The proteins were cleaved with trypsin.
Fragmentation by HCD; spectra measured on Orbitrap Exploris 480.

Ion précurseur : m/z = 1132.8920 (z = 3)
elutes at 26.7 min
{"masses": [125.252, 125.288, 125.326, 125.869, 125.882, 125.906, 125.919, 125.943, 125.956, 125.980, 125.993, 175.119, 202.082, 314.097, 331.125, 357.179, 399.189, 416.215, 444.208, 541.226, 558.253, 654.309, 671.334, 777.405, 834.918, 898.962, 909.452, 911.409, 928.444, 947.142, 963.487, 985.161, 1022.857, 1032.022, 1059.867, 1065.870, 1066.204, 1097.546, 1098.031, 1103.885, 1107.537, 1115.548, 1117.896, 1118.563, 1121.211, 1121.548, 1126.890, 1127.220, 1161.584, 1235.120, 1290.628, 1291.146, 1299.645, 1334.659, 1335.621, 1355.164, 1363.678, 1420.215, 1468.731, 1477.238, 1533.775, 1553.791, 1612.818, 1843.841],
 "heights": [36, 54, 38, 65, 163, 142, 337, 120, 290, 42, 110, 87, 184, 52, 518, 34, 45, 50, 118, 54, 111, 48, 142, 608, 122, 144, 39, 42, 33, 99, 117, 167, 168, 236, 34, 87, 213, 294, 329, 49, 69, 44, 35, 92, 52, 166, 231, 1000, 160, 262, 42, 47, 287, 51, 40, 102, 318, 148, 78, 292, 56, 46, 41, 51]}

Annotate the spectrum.
- y1 +R, 175.119
- y14, 1553.791
- y14++, 777.405
- y15++ +D, 834.918
- y16++ +K, 898.962
- y17++ +E, 963.487
- y18++ +H, 1032.022
- y19++ +M, 1097.546
- y20++ +K, 1161.584
- y21++ +F, 1235.120
- y22++ +E, 1299.645
- y23++ +Q, 1363.678
- y24++ +L, 1420.215
- y25++ +N, 1477.238
- y26++ +I, 1533.775
- y26+++, 1022.857
- y27+++ +E, 1065.870
- y28+++ +N, 1103.885
- b2 +SN, 202.082
- b3 +E, 331.125
- b4 +I, 444.208
- b5 +N, 558.253
- b6 +L, 671.334
- b8 +QE, 928.444
- b11 +FKM, 1334.659
- b15, 1843.841
- y22-H2O++, 1290.628
- y22-NH3++, 1291.146
- y23-NH3++, 1355.164
- y25-NH3++, 1468.731
- b3-NH3, 314.097
- b5-NH3, 541.226
- b6-NH3, 654.309
- b8-NH3, 911.409
- a4, 416.215
- parent-H2O+++, 1126.890
- parent-NH3+++, 1127.220
- internal NEI, 357.179
- y27+++ isotope, 1066.204

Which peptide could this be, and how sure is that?
SNEINLQEFKMHEKDSGSSSYQIARLTQR [99%]